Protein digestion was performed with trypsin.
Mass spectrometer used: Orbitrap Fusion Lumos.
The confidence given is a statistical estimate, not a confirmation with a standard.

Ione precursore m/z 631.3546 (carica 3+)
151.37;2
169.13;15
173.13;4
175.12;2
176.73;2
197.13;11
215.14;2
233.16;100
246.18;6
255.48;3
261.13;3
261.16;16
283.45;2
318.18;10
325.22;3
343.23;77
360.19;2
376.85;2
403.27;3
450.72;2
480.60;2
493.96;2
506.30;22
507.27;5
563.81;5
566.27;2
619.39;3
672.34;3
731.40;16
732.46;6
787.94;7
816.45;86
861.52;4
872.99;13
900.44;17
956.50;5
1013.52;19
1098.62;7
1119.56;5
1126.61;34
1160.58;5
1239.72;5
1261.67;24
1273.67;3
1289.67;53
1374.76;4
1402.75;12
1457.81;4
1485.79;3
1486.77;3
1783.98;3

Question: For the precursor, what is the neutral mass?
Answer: Applying (m/z − 1.00728) × 3 yields 1891.042 Da.

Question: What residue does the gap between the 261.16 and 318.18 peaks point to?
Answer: Measured gap 57.02 versus residue mass 57.02: a match to glycine (G).

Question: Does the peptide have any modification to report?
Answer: Modifications to report: none.

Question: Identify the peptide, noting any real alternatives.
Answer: FLGLTERDVELLYPVK, probability 99%

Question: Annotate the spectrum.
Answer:
169.13 int. PV-CO
197.13 int. PV
215.14 int. LT
233.16 a2
246.18 y2
261.16 b2
318.18 b3
325.22 y3-H2O
343.23 y3
360.19 int. YPV
506.30 y4
507.27 b9-H2O++
619.39 y5
731.40 y12++
732.46 y6
787.94 y13++
816.45 y14++
861.52 y7
872.99 y15++
1160.58 b10
1273.67 b11

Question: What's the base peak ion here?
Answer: The peak at m/z 233.16 is assigned to a2, which represents the first 2 residues (FL), charge 1+, minus CO.

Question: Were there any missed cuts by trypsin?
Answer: 1 left uncut: after R7.

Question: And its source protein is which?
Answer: Epoxide hydrolase 1 (EPHX1, P07099), residues 271 to 286.